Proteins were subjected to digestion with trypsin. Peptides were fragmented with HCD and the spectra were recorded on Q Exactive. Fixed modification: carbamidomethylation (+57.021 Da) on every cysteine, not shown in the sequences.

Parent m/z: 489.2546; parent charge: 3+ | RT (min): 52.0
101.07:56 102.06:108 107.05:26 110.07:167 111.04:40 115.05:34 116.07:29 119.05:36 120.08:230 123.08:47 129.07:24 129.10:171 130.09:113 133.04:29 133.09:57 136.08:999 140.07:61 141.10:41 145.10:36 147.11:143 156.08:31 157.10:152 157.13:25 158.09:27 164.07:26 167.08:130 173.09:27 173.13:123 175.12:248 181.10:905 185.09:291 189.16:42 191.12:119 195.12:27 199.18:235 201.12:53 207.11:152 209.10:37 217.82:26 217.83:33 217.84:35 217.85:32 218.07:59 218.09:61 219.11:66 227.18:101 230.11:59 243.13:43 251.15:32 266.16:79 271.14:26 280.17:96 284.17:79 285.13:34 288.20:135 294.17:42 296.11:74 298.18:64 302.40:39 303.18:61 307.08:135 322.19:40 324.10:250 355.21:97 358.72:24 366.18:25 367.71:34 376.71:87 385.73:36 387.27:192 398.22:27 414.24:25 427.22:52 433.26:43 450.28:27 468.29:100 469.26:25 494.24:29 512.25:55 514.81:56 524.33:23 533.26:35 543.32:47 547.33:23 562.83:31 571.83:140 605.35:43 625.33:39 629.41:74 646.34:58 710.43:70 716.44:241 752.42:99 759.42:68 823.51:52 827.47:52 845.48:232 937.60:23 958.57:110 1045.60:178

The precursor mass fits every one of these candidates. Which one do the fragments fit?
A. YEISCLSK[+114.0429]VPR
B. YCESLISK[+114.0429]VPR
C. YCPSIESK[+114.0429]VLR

Answer: C

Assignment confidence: 0.99
Annotated peaks: 102.06 is imm E, 133.04 is imm C(cam), 136.08 is imm Y, 158.09 is y_1-17, 175.12 is y_1, 280.17 is internal PSI-18, 288.20 is y_2, 296.11 is a_2, 298.18 is internal PSI, 324.10 is b_2, 358.72 is y_5(2+), 387.27 is y_3, 414.24 is y_6-18(2+), 427.22 is internal PSIE, 562.83 is y_9-18(2+), 571.83 is y_9(2+), 629.41 is y_4, 716.44 is y_5, 827.47 is y_6-18, 845.48 is y_6, 958.57 is y_7, 1045.60 is y_8
Likely co-fragmented peptide: LLFHLAHK, 2+, precursor 489.80. Ions: 147.11 is y_1, 227.18 is b_2, 284.17 is y_2, 355.21 is y_3, 468.29 is y_4, 605.35 is y_5, 752.42 is y_6